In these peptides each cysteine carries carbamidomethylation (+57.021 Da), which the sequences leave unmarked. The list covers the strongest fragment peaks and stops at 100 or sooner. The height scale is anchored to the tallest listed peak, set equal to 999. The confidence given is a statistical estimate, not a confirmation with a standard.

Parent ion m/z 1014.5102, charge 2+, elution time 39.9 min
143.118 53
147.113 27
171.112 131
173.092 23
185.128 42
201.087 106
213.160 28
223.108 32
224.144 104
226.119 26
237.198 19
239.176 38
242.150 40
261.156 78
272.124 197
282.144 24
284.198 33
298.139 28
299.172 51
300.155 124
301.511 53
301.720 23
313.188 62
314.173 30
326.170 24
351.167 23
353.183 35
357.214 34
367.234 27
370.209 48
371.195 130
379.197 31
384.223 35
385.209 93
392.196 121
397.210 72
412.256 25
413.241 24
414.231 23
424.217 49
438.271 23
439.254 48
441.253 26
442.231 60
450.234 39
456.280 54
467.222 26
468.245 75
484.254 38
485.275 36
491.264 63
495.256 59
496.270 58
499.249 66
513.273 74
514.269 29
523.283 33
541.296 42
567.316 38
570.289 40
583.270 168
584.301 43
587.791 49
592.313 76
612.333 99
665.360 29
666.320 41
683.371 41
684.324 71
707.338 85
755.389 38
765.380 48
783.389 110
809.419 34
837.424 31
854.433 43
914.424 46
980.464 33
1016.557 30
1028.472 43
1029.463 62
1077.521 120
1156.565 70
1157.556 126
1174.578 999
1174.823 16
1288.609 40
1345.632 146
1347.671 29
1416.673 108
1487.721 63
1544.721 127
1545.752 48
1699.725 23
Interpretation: VAEALGAAGNPPSSVDTVMNK
Certainty: 99%
Calculated mass: 2026.9994 Da | Error: +3.2 ppm | Share of listed intensity explained: 63% | Bond coverage: 17 of 20 | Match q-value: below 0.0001 | Neutral mass: 2027.006 Da | Stretches of unproven order: V1-A2, S13-V15
Matched peaks: 143.118: a2, 147.113: y1, 171.112: b2, 173.092: int(AE-CO), 185.128: int(AL), 201.087: int(AE), 242.150: int(ALG), 261.156: y2, 272.124: int(AEA), 282.144: b3-H2O, 300.155: b3, 313.188: int(ALGA), 314.173: int(EAL), 353.183: b4-H2O, 371.195: b4, 385.209: int(AEAL), 392.196: y3, 468.245: int(PPSSV), 491.264: y4, 523.283: b6-H2O, 541.296: b6, 583.270: int(PPSSVD), 587.791: y11^2, 592.313: y5, 612.333: b7, 665.360: b8-H2O, 683.371: b8, 707.338: y6, 854.433: b10, 980.464: y9, 1077.521: y10, 1156.565: y11-H2O, 1157.556: y11-NH3, 1174.578: y11, 1288.609: y12, 1345.632: y13, 1416.673: y14, 1487.721: y15, 1544.721: y16

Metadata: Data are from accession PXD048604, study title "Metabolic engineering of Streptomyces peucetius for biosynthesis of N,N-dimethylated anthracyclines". Organism of origin: Streptomyces peucetius subsp. caesius. Digestion protease: trypsin. MS2 spectra: HCD, acquired on Q Exactive HF.